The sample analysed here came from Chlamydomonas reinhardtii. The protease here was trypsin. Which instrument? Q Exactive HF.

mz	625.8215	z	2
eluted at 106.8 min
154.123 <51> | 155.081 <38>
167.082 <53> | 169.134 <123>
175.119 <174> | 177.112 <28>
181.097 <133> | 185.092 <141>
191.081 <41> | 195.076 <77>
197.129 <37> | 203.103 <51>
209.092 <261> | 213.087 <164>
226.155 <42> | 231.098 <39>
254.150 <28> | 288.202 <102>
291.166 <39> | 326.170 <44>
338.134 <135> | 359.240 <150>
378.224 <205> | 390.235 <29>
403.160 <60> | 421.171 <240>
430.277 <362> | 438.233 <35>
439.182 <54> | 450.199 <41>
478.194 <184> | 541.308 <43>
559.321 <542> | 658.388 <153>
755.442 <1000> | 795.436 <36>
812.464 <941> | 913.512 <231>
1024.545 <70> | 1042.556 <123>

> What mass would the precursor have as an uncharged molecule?
M = (m/z − 1.00728) × 2 = 1249.628 Da.

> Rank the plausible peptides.
(-17.03)-QPETGPVEAALR
Reliability: confident, 99%

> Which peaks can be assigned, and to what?
155.081 [internal GP]; 169.134 [internal PV-CO]; 175.119 [y1]; 181.097 [a2]; 191.081 [b2-H2O]; 197.129 [internal PV]; 203.103 [internal ET-CO]; 209.092 [b2]; 213.087 [internal ET-H2O]; 231.098 [internal ET]; 254.150 [internal GPV]; 288.202 [y2]; 326.170 [internal PVE]; 338.134 [b3]; 359.240 [y3]; 378.224 [y7²⁺]; 421.171 [b4-H2O]; 430.277 [y4]; 439.182 [b4]; 478.194 [b5-H2O]; 541.308 [y5-H2O]; 559.321 [y5]; 658.388 [y6]; 755.442 [y7]; 795.436 [y8-NH3]; 812.464 [y8]; 913.512 [y9]; 1024.545 [y10-H2O]; 1042.556 [y10]

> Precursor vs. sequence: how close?
Since the calculated m/z is 625.8224, the error works out to -1.5 ppm.

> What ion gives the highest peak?
Assignment for m/z 755.442: y7, i.e. the last 7 residues (PVEAALR), charge 1+.